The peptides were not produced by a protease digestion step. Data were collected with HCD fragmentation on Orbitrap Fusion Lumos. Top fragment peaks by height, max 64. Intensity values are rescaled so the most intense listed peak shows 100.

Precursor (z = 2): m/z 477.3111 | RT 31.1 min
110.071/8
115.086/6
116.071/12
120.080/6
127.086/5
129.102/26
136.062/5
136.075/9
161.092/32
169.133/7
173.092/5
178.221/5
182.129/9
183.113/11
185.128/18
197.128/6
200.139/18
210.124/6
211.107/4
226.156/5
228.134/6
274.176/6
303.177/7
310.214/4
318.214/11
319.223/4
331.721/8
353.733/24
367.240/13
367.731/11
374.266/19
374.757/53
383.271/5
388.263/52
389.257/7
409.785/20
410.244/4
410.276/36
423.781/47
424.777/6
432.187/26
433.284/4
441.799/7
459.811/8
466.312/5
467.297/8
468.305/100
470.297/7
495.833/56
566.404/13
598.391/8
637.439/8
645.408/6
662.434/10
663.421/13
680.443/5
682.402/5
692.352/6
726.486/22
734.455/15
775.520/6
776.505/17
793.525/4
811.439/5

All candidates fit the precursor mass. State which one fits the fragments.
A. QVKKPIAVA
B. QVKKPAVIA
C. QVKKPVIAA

Candidate C. Ion types: b and y; matched: 4 for A, 4 for B and 8 for C.

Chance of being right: 0.99
Fragment ions:
y2	161.09
int(PV-CO)	169.13
int(IA)	185.13
int(PV)	197.13
a2	200.14
b2-H2O	210.12
b2-NH3	211.11
int(KP)	226.16
b2	228.13
y3	274.18
int(PVI)	310.21
b6-H2O++	331.72
b7-H2O++	388.26
b8-H2O++	423.78
b4-H2O	466.31
b4-NH3	467.30
parent-H2O++	468.31
y5	470.30
y6	598.39
b6-H2O	662.43
b6-NH3	663.42
b6	680.44
y7	726.49
b7-H2O	775.52
b7-NH3	776.51
b7	793.53